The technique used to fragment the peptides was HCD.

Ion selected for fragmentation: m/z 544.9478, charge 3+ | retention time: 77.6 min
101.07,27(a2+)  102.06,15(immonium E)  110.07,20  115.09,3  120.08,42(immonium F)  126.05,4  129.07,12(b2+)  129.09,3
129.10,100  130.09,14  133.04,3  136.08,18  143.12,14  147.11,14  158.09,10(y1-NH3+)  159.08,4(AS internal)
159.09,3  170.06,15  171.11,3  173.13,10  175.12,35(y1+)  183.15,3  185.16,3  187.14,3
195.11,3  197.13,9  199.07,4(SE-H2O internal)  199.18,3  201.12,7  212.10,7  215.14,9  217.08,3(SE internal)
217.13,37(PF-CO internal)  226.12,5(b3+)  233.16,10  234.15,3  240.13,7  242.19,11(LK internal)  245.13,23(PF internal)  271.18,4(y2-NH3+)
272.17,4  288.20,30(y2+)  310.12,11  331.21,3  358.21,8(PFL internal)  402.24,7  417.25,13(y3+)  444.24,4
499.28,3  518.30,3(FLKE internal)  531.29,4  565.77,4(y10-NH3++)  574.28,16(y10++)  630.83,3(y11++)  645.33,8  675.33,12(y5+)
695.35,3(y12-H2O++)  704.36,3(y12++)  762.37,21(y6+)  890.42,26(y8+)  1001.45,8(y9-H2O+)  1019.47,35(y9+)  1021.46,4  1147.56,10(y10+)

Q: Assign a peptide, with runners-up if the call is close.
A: GAPFLKEGASEEEIR
Confidence: 99%

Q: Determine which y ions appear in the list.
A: y1, y2, y3, y5, y6, y8, y9, y10, y11 and y12.

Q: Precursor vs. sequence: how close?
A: Calculated m/z 544.9458 implies an error of +3.7 ppm.